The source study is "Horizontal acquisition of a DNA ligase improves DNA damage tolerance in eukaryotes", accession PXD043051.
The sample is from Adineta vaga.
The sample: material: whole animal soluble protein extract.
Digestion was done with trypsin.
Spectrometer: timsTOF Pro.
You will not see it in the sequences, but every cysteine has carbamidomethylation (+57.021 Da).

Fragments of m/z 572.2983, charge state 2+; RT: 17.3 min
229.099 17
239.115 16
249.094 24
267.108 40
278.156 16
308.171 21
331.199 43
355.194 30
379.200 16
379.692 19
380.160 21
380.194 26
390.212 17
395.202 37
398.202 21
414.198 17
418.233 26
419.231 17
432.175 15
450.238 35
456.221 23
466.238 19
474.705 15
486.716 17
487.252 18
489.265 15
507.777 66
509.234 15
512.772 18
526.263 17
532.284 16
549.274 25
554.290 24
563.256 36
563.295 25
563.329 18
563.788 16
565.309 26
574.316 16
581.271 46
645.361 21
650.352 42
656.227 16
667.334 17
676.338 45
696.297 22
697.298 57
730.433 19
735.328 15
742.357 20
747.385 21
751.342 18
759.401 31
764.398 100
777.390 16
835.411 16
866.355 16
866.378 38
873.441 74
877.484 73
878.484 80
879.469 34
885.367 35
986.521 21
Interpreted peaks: 278.156 y2+ | 450.238 y4+ | 563.329 y5+ | 650.352 y6+ | 764.398 y7+ | 877.484 y8+ | 507.777 y9++ | 267.108 b2+ | 380.194 b3+ | 581.271 b5+ | 398.202 b7++ | 747.385 y7-NH3+ | 249.094 b2-H2O+ | 563.256 b5-H2O+ | 676.338 b6-H2O+ | 777.390 b7-H2O+ | 239.115 a2+ | 563.295 parent-H2O++ | 563.788 parent-NH3++ | 878.484 y8+ isotope
Top candidate: EHINSITAMK (confidence 99%)
PTMs: none | Calculated mass: 1142.5754 Da | Precursor error: +5.8 ppm | Matched intensity: 43% | Bonds covered: 8 of 9 | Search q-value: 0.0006 | Observed mass: 1142.582 Da | Stretches of unproven order: M9-K10